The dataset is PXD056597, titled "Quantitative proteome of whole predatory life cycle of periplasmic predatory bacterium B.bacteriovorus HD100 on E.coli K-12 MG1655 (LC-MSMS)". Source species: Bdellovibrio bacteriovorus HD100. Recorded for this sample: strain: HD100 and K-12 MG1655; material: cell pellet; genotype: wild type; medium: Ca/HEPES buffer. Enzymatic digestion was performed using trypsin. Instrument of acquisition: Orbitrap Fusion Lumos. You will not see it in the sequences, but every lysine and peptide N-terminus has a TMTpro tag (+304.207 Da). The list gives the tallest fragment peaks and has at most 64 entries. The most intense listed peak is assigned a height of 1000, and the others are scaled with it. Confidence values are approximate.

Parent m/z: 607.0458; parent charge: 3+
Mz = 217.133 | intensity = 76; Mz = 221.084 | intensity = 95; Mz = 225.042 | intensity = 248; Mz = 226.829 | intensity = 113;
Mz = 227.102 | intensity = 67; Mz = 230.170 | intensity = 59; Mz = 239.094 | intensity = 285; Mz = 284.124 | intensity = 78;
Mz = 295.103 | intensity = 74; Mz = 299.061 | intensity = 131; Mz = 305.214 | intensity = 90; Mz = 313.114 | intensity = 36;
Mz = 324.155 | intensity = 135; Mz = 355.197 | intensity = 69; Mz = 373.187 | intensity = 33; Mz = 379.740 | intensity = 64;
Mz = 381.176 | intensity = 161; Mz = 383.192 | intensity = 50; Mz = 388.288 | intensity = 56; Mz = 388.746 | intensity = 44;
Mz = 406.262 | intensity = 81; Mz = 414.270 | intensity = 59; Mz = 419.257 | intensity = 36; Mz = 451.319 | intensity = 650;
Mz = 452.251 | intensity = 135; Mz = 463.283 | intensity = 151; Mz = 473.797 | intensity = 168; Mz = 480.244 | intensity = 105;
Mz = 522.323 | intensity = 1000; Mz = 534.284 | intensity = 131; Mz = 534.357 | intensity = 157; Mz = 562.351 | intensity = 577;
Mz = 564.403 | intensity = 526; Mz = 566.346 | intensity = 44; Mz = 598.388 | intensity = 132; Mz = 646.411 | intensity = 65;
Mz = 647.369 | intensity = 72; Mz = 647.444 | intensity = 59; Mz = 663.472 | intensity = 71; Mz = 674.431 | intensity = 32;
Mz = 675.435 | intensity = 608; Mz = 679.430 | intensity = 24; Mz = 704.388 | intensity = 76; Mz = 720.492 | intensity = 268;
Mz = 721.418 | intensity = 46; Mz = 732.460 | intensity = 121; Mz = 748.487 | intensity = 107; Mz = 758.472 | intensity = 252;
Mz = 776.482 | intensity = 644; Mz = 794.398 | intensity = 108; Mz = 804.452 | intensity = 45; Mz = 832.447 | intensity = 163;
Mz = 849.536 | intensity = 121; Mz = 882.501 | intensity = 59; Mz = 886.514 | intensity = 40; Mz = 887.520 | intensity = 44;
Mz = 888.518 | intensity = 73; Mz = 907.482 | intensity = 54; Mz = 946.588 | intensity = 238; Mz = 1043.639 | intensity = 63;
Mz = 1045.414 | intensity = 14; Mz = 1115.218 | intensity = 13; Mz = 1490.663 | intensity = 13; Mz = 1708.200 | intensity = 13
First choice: TGVLTPPEGVLK
Conf.: 99%
Chemical formula: C71[13C]14H145N15[15N]4O23
Calculated monoisotopic mass: 1818.1112 Da
Error: +2.4 ppm
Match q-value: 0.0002
Order not shown by the fragments: none
Ion assignments:
y1	451.319
y2	564.403
y3	663.472
y4	720.492
y5	849.536
y6	946.588
y6(2+)	473.797
y7	1043.639
y7(2+)	522.323
b1	406.262
b2	463.283
b3	562.351
b4	675.435
b5	776.482
b5-H2O	758.472
a3	534.357
a4	647.444
a5	748.487
internal PE	227.102
internal PEG	284.124
internal PPE	324.155
internal PPEG	381.176
internal PEGV	383.192
internal PPEGV	480.244
whole tag	305.214